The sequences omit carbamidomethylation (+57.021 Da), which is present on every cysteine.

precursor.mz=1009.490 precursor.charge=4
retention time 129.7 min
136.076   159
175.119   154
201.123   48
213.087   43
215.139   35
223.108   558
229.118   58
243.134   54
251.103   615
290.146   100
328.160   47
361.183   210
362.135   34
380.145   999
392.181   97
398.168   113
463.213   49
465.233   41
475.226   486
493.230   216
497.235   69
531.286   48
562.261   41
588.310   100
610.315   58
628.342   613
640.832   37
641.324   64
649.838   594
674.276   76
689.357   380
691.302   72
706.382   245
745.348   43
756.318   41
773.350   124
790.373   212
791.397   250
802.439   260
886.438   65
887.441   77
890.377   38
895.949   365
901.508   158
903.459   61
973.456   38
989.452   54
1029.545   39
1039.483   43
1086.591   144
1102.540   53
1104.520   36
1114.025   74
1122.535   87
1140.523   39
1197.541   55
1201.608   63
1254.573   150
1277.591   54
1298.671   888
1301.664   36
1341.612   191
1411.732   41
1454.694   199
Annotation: {"136.076": "imm(Y)", "175.119": "y1", "201.123": "int. SL", "213.087": "int. PD", "215.139": "int. IT", "223.108": "int. SY-CO", "229.118": "int. LD", "243.134": "int. LE", "251.103": "int. SY", "362.135": "int. SYE-H2O", "380.145": "int. SYE", "398.168": "int. PDGQ", "475.226": "y4", "493.230": "int. SYEL", "497.235": "int. PDGQV", "588.310": "y5", "610.315": "int. PDGQVI", "640.832": "y12-H2O^2", "641.324": "y12-NH3^2", "649.838": "y12^2", "689.357": "y6", "706.382": "y13^2", "802.439": "y7", "887.441": "y16-NH3^2", "895.949": "y16^2", "901.508": "y8", "1086.591": "y10", "1201.608": "y11", "1298.671": "y12"}
Assignment: YVALDFENEMATAASSSSLEKSYELPDGQVITIGNER (confidence 0.90)
Modified residues: none; Molecular formula: C174H272N44O64S; Matched intensity: 67%; Observed mass: 4033.931 Da

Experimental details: Sample origin: Homo sapiens. Experimental condition: material: prostate tissue, formalin-fixed paraffin-embedded; method: Super-SILAC spike-in standard, SAX fractionation, Q Exactive; extract: whole cell protein extract, FASP digest. Precursors were fragmented using HCD.